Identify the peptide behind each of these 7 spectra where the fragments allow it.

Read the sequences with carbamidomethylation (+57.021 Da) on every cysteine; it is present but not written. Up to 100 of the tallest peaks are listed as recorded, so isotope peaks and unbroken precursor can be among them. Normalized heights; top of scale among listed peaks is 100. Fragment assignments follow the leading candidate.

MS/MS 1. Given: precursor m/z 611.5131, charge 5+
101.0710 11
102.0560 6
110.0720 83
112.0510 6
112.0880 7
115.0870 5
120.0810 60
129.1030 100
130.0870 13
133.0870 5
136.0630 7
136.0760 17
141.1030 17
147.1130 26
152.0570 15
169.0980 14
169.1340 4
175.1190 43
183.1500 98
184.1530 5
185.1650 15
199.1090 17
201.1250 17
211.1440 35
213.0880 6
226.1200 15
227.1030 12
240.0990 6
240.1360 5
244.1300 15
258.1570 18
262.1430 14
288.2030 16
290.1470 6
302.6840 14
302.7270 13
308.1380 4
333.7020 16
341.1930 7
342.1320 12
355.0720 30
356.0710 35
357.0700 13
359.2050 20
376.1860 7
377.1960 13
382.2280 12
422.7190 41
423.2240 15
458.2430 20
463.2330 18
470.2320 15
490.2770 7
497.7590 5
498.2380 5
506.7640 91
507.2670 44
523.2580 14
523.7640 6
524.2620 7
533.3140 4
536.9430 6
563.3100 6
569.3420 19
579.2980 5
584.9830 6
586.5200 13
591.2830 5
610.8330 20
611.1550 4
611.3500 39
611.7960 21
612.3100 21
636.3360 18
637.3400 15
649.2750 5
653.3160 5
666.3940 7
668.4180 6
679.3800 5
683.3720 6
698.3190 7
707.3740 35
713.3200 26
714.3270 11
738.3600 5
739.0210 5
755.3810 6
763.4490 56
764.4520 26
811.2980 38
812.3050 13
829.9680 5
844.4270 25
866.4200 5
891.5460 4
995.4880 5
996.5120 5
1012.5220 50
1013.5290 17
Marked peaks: 101.0710 (imm Q); 102.0560 (imm E); 112.0880 (imm R-17); 175.1190 (y1); 258.1570 (b2); 333.7020 (y6^2); 341.1930 (b3-98); 359.2050 (y3); 382.2280 (y7^2); 470.2320 (b4-98); 569.3420 (y5); 666.3940 (y6); 713.3200 (b6-98); 714.3270 (b6-98 isotope); 763.4490 (y7); 764.4520 (y7 isotope); 811.2980 (b6); 812.3050 (b6 isotope); 891.5460 (y8)
Top hit: RTT(+79.97)EQDIPEDKPMPTVNKKPPPLPSR selected as M+2
Match confidence: likely
Lower-ranked matches: RT(+79.97)TEQDIPEDKPMPTVNKKPPPLPSR selected as M+2 [unlikely]
The peaks do not settle the modification site.

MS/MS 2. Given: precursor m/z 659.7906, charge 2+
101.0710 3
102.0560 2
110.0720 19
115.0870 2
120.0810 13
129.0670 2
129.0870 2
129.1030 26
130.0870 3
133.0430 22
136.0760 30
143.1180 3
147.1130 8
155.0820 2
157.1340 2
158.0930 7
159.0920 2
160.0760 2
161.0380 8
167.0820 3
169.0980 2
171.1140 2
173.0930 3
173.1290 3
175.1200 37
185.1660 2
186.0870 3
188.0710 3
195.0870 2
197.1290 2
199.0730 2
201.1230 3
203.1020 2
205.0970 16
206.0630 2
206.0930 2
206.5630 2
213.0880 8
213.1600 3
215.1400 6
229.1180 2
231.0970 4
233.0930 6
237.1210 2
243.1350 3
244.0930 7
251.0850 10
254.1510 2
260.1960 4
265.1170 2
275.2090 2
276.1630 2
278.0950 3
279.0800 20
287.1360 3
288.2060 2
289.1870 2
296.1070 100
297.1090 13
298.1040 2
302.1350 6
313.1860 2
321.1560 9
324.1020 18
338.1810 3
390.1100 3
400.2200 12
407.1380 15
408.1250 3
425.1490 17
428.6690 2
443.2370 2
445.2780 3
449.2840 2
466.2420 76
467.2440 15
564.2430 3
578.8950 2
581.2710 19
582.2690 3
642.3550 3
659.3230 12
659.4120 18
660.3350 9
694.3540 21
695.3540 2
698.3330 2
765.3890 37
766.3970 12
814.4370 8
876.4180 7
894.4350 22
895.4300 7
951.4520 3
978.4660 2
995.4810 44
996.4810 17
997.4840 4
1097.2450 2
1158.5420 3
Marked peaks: 101.0710 (internal GA-28); 102.0560 (imm E); 129.0670 (internal GA); 133.0430 (a1); 136.0760 (imm Y); 158.0930 (y1-17); 175.1200 (y1); 201.1230 (internal LD-28); 203.1020 (internal TE-28); 213.0880 (internal TE-18); 229.1180 (internal LD); 231.0970 (internal TE); 244.0930 (internal DGA); 265.1170 (internal YT); 296.1070 (a2); 297.1090 (a2 isotope); 302.1350 (internal TEA); 321.1560 (y2-17); 324.1020 (b2); 338.1810 (y2); 407.1380 (b3-18); 425.1490 (b3); 466.2420 (y4); 467.2440 (y4 isotope); 564.2430 (y5-17); 581.2710 (y5); 582.2690 (y5 isotope); 694.3540 (y6); 695.3540 (y6 isotope); 765.3890 (y7); 766.3970 (y7 isotope); 876.4180 (y8-18); 894.4350 (y8); 978.4660 (y9-17); 995.4810 (y9); 996.4810 (y9 isotope); 997.4840 (y9 2nd isotope); 1158.5420 (y10)
Top hit: CYTEALDGAYR
Match confidence: confident
Lower-ranked matches: none

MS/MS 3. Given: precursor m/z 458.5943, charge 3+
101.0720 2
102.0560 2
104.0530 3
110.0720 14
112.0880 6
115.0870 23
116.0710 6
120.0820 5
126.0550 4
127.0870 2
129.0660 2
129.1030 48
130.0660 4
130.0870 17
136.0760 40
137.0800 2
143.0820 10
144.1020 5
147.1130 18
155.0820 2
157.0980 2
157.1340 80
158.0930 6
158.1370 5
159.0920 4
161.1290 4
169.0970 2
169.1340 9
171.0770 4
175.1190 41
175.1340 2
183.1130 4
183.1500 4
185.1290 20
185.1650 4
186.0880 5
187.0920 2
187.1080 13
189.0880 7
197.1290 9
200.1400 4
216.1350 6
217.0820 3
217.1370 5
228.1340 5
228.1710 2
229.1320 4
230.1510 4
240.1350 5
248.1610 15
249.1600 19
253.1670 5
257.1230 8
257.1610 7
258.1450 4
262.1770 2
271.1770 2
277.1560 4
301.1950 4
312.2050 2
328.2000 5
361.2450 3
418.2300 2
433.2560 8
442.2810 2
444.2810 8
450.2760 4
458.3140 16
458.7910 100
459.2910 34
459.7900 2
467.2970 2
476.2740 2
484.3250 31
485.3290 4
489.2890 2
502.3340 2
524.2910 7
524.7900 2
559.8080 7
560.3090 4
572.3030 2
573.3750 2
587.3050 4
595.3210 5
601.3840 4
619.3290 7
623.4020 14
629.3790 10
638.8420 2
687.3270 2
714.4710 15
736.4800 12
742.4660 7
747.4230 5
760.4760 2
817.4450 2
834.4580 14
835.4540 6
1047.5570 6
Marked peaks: 116.0710 (y2-17^2); 129.1030 (y1-18); 130.0870 (y1-17); 147.1130 (y1); 157.1340 (a2); 158.1370 (a2 isotope); 185.1290 (b2); 186.0880 (internal AGG); 228.1710 (a3); 230.1510 (y2-18); 248.1610 (y2); 257.1230 (internal AAGG); 361.2450 (y3); 476.2740 (y4); 524.2910 (y10^2); 524.7900 (y10^2 isotope); 559.8080 (y11^2); 560.3090 (y11^2 isotope); 595.3210 (y12^2); 619.3290 (y5); 747.4230 (y6); 834.4580 (y7); 835.4540 (y7 isotope); 1047.5570 (y10)
Top hit: AIAAGGVSKE(+14.02)DLTK
Match confidence: likely
Lower-ranked matches: AIAAGGVSK(+14.02)EDLTK [unlikely]
The peaks do not settle the modification site.

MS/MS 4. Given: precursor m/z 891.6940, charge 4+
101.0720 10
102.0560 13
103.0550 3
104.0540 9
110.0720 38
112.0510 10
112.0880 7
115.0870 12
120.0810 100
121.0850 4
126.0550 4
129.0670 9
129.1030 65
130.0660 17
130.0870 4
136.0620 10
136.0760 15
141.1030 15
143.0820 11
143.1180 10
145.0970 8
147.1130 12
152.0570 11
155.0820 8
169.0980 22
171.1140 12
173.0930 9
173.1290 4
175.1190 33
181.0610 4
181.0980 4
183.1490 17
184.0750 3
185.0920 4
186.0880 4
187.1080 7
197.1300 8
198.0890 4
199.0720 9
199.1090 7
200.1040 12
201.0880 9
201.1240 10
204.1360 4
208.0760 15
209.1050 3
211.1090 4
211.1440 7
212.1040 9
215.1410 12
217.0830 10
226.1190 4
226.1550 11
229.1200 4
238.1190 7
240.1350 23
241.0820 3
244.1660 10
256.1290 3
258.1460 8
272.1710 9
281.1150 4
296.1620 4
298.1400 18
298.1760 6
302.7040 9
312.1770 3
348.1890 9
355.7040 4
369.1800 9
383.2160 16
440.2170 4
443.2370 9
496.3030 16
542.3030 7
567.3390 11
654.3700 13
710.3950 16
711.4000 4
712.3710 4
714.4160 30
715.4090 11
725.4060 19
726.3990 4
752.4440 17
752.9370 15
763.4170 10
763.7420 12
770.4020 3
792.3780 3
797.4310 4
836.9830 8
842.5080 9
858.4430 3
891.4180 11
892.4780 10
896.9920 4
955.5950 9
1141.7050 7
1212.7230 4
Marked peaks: 102.0560 (a1); 110.0720 (imm H); 129.1030 (y1-18); 130.0870 (y1-17); 147.1130 (y1); 187.1080 (y2-17); 199.0720 (b2-18); 204.1360 (y2); 217.0830 (b2); 226.1190 (internal APG); 240.1350 (internal SVA-18); 258.1460 (internal SVA); 298.1400 (b3-18); 348.1890 (y4); 369.1800 (b4-18); 440.2170 (b5-18); 714.4160 (y8); 752.4440 (y16^2); 770.4020 (b16-98^2); 842.5080 (y9); 955.5950 (y10); 1141.7050 (y12); 1212.7230 (y13)
Top hit: ESVAAEKPKS(+79.97)PAPGHASS(+79.97)PAPGHASVIKPGVLGSGK selected as M+1
Match confidence: likely
Lower-ranked matches: ESVAAEKPKS(+79.97)PAPGHAS(+79.97)SPAPGHASVIKPGVLGSGK selected as M+1 [unlikely]
The peaks do not settle the modification site.

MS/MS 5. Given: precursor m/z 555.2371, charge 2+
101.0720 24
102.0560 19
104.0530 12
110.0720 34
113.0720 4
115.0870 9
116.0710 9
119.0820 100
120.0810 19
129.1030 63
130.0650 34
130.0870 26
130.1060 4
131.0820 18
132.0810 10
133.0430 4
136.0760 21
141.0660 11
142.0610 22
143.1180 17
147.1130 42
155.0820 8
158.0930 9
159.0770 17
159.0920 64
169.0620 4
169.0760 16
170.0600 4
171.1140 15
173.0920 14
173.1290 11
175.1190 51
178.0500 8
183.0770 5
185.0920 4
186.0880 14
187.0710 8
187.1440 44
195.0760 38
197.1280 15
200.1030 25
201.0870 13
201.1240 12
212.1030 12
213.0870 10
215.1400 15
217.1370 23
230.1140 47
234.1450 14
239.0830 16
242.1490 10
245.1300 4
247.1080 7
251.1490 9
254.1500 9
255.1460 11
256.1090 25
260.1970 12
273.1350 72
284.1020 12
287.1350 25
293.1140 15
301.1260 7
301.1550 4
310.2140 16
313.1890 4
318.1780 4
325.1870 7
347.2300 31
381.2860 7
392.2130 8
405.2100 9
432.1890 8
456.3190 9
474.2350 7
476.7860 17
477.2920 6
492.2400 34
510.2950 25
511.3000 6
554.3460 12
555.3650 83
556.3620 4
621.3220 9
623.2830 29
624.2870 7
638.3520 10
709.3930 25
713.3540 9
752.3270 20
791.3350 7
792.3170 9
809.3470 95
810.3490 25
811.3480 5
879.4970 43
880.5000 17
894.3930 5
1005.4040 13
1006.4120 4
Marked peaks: 102.0560 (imm E); 104.0530 (imm M); 158.0930 (y1-17); 159.0920 (imm W); 175.1190 (y1); 273.1350 (a2); 284.1020 (b2-17); 301.1550 (y2-17); 318.1780 (y2); 405.2100 (y3); 474.2350 (y4-18); 492.2400 (y4); 623.2830 (y5); 624.2870 (y5 isotope); 752.3270 (y6); 791.3350 (y7-18); 792.3170 (y7-17); 809.3470 (y7); 810.3490 (y7 isotope); 811.3480 (y7 2nd isotope)
Top hit: NWGEMSSE(+14.02)R
Match confidence: probable
Lower-ranked matches: none

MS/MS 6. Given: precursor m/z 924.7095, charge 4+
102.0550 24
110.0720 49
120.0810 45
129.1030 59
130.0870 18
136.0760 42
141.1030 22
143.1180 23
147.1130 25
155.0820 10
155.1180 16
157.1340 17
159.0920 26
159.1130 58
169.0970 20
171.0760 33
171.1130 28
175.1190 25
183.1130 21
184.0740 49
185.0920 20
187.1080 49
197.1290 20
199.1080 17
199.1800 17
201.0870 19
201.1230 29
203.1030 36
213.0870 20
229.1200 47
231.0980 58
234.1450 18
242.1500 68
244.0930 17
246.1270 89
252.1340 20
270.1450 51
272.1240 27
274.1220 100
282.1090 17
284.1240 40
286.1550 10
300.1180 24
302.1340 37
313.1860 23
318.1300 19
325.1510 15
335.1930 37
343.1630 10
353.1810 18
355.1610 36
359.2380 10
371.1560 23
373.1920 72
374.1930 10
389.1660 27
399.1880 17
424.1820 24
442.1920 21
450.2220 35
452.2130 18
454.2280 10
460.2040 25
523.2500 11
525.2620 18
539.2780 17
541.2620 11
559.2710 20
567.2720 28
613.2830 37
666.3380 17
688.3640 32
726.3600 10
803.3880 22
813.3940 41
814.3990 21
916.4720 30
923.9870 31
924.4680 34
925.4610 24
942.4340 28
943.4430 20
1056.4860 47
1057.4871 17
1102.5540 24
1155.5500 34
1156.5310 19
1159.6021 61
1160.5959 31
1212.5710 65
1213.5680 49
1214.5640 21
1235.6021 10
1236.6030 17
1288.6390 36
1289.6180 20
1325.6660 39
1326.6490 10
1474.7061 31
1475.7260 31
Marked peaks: 102.0550 (imm E); 110.0720 (imm H); 120.0810 (imm F); 129.1030 (y1-18); 130.0870 (y1-17); 136.0760 (imm Y); 147.1130 (y1); 159.0920 (y3-18^2); 159.1130 (a2); 169.0970 (b2-18); 187.1080 (b2); 234.1450 (y2); 242.1500 (internal AAV); 270.1450 (b3-18); 272.1240 (internal EAA); 284.1240 (internal TEA-18); 300.1180 (internal STE-18); 302.1340 (internal TEA); 313.1860 (internal AAVA); 318.1300 (internal STE); 325.1510 (internal VNE-18); 335.1930 (y3); 343.1630 (internal VNE); 373.1920 (internal ALMG); 374.1930 (internal ALMG isotope); 389.1660 (internal STEA); 399.1880 (b4-18); 450.2220 (y4); 541.2620 (b6-18); 559.2710 (b6); 613.2830 (y5); 726.3600 (y6); 813.3940 (y7); 814.3990 (y7 isotope); 942.4340 (y8); 943.4430 (y8 isotope); 1056.4860 (y9); 1057.4871 (y9 isotope); 1155.5500 (y10); 1212.5710 (y11); 1213.5680 (y11 isotope); 1214.5640 (y11 2nd isotope); 1235.6021 (y22^2); 1325.6660 (y12); 1474.7061 (y27-17^2); 1475.7260 (b29-18^2)
Top hit: VSTEAAVALMGGHPMFLGKDDIQLGVNESLYDTSK selected as M+2
Match confidence: probable
Lower-ranked matches: none

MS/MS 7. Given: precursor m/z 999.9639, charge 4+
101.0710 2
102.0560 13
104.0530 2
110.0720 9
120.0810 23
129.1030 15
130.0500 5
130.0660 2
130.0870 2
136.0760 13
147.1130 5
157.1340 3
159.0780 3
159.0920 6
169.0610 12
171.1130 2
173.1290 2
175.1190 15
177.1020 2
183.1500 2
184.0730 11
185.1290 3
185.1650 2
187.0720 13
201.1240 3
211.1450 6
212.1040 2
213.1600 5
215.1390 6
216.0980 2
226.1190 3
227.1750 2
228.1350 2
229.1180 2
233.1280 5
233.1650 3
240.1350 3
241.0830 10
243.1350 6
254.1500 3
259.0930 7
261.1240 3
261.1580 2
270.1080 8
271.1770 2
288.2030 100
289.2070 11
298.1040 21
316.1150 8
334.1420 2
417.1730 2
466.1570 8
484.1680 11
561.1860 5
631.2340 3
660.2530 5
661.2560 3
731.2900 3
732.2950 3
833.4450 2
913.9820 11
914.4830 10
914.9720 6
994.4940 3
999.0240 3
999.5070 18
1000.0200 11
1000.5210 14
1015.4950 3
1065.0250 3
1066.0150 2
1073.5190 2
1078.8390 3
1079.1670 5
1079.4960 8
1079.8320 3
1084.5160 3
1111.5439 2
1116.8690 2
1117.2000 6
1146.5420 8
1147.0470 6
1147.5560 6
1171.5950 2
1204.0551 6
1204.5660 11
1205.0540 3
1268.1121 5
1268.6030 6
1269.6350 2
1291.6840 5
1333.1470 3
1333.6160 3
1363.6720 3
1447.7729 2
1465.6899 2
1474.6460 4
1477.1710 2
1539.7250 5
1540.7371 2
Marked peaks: 102.0560 (a1); 104.0530 (imm M); 120.0810 (imm F); 136.0760 (imm Y); 159.0780 (a2); 169.0610 (b2-18); 171.1130 (internal LG); 175.1190 (y1); 187.0720 (b2); 201.1240 (internal EV-28); 212.1040 (internal NP); 229.1180 (internal EV); 233.1650 (internal FL-28); 241.0830 (internal EE-18); 243.1350 (y4-17^2); 259.0930 (internal EE); 261.1580 (internal FL); 271.1770 (y2-17); 288.2030 (y2); 289.2070 (y2 isotope); 298.1040 (b3-18); 316.1150 (b3); 334.1420 (internal EGF); 484.1680 (b5-18); 631.2340 (b6-18); 833.4450 (y7); 913.9820 (y15^2); 914.4830 (y15^2 isotope); 1065.0250 (y18^2); 1116.8690 (y29^3); 1117.2000 (y29^3 isotope); 1146.5420 (y19^2); 1147.0470 (y19^2 isotope); 1147.5560 (y19^2 2nd isotope); 1204.0551 (y20^2); 1204.5660 (y20^2 isotope); 1268.1121 (y21^2); 1268.6030 (y21^2 isotope)
Top hit: EGEEGFLGNN(+0.98)GEVEKDYMGNPFTYLESRPSFVDIR
Match confidence: possible
Lower-ranked matches: EGEEGFLGNNGEVEKDYMGNPFTYLESRPSFVDIR selected as M+1 [unlikely]; EGEEGFLGN(+0.98)NGEVEKDYMGNPFTYLESRPSFVDIR [unlikely]
The extra dalton could be deamidation or an isotope peak.

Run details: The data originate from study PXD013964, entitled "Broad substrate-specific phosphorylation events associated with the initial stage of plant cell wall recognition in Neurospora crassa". Species sampled: Neurospora crassa. The enzyme used for digestion was trypsin. What were the spectra measured on? Q Exactive.